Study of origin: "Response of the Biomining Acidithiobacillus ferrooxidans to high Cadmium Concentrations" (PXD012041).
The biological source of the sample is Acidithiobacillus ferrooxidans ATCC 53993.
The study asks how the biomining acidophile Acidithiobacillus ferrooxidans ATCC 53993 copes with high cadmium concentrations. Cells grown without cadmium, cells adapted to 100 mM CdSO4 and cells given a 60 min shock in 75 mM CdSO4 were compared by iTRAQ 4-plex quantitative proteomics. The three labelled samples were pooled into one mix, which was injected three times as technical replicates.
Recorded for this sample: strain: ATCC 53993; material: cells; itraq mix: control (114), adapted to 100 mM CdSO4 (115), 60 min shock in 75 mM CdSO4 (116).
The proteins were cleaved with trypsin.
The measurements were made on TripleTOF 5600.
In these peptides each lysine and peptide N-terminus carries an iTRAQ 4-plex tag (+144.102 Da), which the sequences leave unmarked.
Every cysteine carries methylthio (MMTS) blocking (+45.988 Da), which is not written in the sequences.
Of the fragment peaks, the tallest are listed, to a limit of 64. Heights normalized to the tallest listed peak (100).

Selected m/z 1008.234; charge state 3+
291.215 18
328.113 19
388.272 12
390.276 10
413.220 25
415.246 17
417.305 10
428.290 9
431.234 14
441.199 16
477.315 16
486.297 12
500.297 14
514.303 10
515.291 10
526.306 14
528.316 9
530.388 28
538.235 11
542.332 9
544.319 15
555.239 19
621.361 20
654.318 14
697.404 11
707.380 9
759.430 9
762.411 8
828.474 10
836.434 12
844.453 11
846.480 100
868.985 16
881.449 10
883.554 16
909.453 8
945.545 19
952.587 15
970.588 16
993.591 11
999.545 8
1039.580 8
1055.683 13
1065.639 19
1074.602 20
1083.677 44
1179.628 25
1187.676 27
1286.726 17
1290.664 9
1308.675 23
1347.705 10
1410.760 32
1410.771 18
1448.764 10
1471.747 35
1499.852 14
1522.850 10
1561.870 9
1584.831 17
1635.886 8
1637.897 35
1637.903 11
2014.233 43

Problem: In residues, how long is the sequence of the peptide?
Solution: It has 25 residues.

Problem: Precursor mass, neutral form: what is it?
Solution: Result 3021.680 Da; calc: (m/z − 1.00728) × 3.

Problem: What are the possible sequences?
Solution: KIPAGQSLPDDINVVIEVPQGSSVK (confident, 99%)

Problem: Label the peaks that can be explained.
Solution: y1 = 291.215, internal PDD = 328.113, y2 = 390.276, b1 = 417.305, internal LPDD = 441.199, y3 = 477.315, b2 = 530.388, b8^2 = 542.332, internal PDDIN = 555.239, y5 = 621.361, y7-18 = 828.474, y7 = 846.480, b14^2 = 868.985, b6 = 883.554, y8 = 945.545, b7-18 = 952.587, b7 = 970.588, b17^2 = 1039.580, a8 = 1055.683, y9 = 1074.602, b8 = 1083.677, y10 = 1187.676, y11 = 1286.726, b11 = 1410.771, y13 = 1499.852, b13 = 1637.903

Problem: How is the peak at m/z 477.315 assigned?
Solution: For m/z 477.315, the assignment is y3: the last 3 residues (SVK), charge 1+.

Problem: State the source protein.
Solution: Inorganic pyrophosphatase (ppa, B7J515), residues 5 to 29.

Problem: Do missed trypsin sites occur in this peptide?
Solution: The peptide has 1, after K1.